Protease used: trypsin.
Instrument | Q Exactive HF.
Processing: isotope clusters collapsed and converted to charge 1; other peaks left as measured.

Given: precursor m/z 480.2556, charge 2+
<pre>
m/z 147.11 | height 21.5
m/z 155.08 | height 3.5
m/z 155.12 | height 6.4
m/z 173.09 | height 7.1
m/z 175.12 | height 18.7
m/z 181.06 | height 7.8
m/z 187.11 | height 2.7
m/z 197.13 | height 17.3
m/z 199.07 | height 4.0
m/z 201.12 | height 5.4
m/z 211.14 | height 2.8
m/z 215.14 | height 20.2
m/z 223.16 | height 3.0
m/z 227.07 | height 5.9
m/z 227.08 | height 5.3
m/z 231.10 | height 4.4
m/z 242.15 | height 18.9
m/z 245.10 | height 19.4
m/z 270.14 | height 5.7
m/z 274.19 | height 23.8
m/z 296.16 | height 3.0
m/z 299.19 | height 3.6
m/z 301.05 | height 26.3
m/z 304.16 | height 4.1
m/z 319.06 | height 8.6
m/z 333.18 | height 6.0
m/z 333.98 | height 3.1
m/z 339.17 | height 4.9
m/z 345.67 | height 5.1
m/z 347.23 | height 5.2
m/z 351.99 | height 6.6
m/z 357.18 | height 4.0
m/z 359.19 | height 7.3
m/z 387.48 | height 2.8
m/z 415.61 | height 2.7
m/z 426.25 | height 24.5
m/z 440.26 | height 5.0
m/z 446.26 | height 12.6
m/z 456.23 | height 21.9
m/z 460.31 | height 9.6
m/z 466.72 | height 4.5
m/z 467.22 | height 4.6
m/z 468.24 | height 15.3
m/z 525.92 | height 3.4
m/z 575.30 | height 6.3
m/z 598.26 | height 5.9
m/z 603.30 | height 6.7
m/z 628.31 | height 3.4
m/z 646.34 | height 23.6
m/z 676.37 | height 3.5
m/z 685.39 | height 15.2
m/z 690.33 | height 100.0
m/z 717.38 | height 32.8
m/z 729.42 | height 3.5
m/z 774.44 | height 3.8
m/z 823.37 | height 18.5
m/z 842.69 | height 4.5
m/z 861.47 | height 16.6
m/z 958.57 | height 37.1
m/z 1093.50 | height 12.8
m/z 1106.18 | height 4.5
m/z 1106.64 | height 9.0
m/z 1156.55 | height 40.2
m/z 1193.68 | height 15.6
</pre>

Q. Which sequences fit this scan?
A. EIAAELGEK (prob. 0.99)

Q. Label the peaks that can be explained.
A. 147.11 y1; 215.14 a2; 296.16 b3-H2O; 333.18 y3; 359.19 y7++; 446.26 y4; 575.30 y5; 646.34 y6; 717.38 y7

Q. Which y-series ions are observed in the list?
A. y1, y3, y4, y5, y6 and y7.

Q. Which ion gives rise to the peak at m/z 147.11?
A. Ion y1 is the peak at m/z 147.11: the last residue (K), charge 1+.

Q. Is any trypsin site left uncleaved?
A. None were missed.